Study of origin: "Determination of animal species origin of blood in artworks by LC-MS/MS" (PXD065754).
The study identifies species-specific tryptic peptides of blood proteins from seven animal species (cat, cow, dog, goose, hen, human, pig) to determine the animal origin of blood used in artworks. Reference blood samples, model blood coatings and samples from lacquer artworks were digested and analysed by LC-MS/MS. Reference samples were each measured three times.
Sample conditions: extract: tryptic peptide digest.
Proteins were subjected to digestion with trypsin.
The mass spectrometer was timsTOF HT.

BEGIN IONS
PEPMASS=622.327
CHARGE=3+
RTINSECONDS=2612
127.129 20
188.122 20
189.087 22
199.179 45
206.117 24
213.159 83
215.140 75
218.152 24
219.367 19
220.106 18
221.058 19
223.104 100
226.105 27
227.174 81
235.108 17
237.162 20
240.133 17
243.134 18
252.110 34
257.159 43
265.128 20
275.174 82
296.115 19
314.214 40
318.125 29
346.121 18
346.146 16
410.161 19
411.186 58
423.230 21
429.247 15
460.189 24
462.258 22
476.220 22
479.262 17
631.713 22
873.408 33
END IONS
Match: EIVHLQIGQC[Carbamidomethyl]GNQIGAK
Certainty: 30%
Close rivals: other (70%)
Annotated peaks:
m/z 275.17: y3
m/z 215.14: a2
m/z 257.16: y3-H2O
m/z 314.21: a3
m/z 218.15: y2
m/z 346.12: internal GQC[Carbamidomethyl]
m/z 243.13: b2
m/z 479.26: b4
m/z 240.13: b4++